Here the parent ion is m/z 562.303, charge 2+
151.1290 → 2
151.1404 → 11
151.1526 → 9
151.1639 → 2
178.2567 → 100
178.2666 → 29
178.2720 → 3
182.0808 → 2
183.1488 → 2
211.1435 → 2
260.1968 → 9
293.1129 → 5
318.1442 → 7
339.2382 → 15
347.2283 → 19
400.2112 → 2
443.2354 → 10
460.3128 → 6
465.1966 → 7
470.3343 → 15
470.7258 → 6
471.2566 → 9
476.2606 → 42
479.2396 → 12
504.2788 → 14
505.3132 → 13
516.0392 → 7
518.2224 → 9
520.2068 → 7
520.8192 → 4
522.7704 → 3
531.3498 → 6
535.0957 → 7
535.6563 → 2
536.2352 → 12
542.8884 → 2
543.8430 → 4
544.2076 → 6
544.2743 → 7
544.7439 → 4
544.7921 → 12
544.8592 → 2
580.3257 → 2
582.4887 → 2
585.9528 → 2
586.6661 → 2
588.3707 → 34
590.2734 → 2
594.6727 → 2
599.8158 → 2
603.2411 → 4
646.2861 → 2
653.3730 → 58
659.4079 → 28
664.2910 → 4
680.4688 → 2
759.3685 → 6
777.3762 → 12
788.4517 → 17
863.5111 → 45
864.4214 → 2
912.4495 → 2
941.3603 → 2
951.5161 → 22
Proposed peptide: ATYEAGALSLK, probability 99%
Modified residues: none | Monoisotopic mass: 1122.5921 Da | Matched intensity: 35% | Bond coverage: 8 of 10 | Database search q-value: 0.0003 | Organism: Homo sapiens | Neutral mass: 1122.591 Da
Identified fragments:
476.2606  y(9)++
588.3707  y(6)
659.4079  y(7)
951.5161  y(9)
347.2283  y(3)
788.4517  y(8)
777.3762  b(8)
536.2352  b(5)
260.1968  y(2)
518.2224  b(5)-H2O
465.1966  b(4)
318.1442  b(3)-H2O
460.3128  y(4)
531.3498  y(5)
759.3685  b(8)-H2O
664.2910  b(7)
646.2861  b(7)-H2O

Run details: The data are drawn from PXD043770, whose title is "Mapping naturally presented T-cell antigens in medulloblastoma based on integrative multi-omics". Source species: Homo sapiens. There was no protease digestion in this experiment. The instrument in this experiment was Orbitrap Fusion Lumos; ions were fragmented by CID.